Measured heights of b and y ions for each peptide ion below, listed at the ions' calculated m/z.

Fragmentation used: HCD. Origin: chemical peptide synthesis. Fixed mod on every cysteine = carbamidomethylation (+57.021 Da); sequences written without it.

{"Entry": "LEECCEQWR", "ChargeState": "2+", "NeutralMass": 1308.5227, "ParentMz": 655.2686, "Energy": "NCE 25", "mz_values": [175.119, 243.134, 361.198, 372.177, 389.669, 469.684, 489.257, 532.207, 534.205, 598.727, 618.299, 692.238, 778.330, 821.280, 938.361, 949.339, 1067.403, 1135.418, 1196.446], "intensity_values": [18, 66, 31, 15, 4, 13, 20, 6, 25, 8, 21, 3, 41, 2, 51, 4, 100, 3, 13], "ion": ["y1", "b2", "y2", "b3", "y5²⁺", "y6²⁺", "y3", "b4", "y7²⁺", "y8²⁺", "y4", "b5", "y5", "b6", "y6", "b7", "y7", "b8", "y8"]}

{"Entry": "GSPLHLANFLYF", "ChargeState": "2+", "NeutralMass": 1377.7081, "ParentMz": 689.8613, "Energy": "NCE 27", "mz_values": [145.061, 166.086, 329.150, 395.714, 442.234, 469.248, 492.257, 525.790, 589.302, 605.341, 607.322, 676.378, 790.421, 937.489, 1024.525, 1050.573, 1213.636, 1234.662], "intensity_values": [1, 14, 67, 1, 1, 13, 3, 10, 1, 7, 3, 8, 10, 46, 1, 100, 13, 1], "ion": ["b2", "y1", "y2", "b8²⁺", "y3", "b9²⁺", "b5", "b10²⁺", "y4", "b6", "b11²⁺", "b7", "b8", "b9", "y8", "b10", "b11", "y10"]}

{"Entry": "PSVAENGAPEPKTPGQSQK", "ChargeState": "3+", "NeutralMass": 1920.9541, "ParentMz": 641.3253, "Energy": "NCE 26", "mz_values": [147.113, 185.092, 275.171, 284.160, 355.198, 362.203, 484.240, 485.769, 547.283, 598.283, 598.817, 634.336, 639.820, 644.336, 655.305, 662.846, 719.868, 726.342, 745.384, 784.389, 819.908, 869.442, 888.432, 912.958, 952.437, 970.532, 1196.627], "intensity_values": [5, 37, 2, 23, 16, 6, 11, 46, 2, 4, 34, 9, 7, 29, 4, 20, 33, 12, 15, 53, 100, 74, 3, 76, 12, 15, 15], "ion": ["y1", "b2", "y2", "b3", "b4", "y3", "b5", "y9²⁺", "y5", "b6", "y11²⁺", "y12²⁺", "b13²⁺", "y6", "b7", "y13²⁺", "y14²⁺", "b8", "y7", "y15²⁺", "y16²⁺", "y17²⁺", "b18²⁺", "y18²⁺", "b10", "y9", "y11"]}

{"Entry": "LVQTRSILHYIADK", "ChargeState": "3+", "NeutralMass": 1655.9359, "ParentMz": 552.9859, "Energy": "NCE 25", "mz_values": [147.113, 213.160, 333.177, 373.695, 430.237, 446.261, 456.287, 524.817, 606.348, 609.324, 658.870, 722.899, 746.383, 755.922, 772.433, 798.483, 859.467, 911.567], "intensity_values": [21, 16, 3, 23, 7, 5, 3, 28, 16, 25, 7, 100, 21, 46, 22, 7, 7, 20], "ion": ["y1", "b2", "y3", "y6²⁺", "y7²⁺", "y4", "b8²⁺", "b9²⁺", "b10²⁺", "y5", "y11²⁺", "y12²⁺", "y6", "b13²⁺", "y13²⁺", "b7", "y7", "b8"]}

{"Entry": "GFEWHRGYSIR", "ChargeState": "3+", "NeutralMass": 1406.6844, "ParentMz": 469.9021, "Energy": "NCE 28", "mz_values": [175.119, 205.097, 288.203, 334.140, 376.214, 444.744, 537.783, 595.320, 602.305], "intensity_values": [12, 15, 3, 4, 10, 28, 60, 5, 100], "ion": ["y1", "b2", "y2", "b3", "y6²⁺", "y7²⁺", "y8²⁺", "y5", "y9²⁺"]}

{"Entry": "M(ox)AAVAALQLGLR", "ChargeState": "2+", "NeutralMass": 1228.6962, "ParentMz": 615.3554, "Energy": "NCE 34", "mz_values": [175.119, 219.080, 288.203, 290.117, 345.224, 350.229, 389.185, 421.266, 458.309, 460.222, 470.801, 531.260, 586.367, 644.344, 699.451, 770.488, 772.402, 841.525, 940.594, 1011.631, 1082.668], "intensity_values": [11, 100, 3, 70, 9, 1, 13, 1, 9, 4, 1, 2, 14, 1, 19, 39, 1, 90, 52, 34, 6], "ion": ["y1", "b2", "y2", "b3", "y3", "y6²⁺", "b4", "y8²⁺", "y4", "b5", "y9²⁺", "b6", "y5", "b7", "y6", "y7", "b8", "y8", "y9", "y10", "y11"]}

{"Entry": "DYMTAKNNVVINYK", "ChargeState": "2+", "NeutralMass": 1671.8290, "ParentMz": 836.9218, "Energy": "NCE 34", "mz_values": [147.113, 279.098, 310.176, 410.138, 424.219, 469.705, 511.186, 519.240, 537.303, 546.314, 581.833, 582.223, 632.356, 636.372, 697.877, 779.408, 824.361, 849.483, 938.404, 963.526, 1037.472, 1091.621, 1136.541, 1162.658, 1263.706], "intensity_values": [75, 100, 84, 26, 89, 8, 11, 12, 55, 13, 7, 11, 16, 28, 8, 13, 11, 12, 21, 33, 22, 18, 15, 17, 15], "ion": ["y1", "b2", "y2", "b3", "y3", "b8²⁺", "b4", "b9²⁺", "y4", "y9²⁺", "y10²⁺", "b5", "y11²⁺", "y5", "y12²⁺", "y13²⁺", "b7", "y7", "b8", "y8", "b9", "y9", "b10", "y10", "y11"]}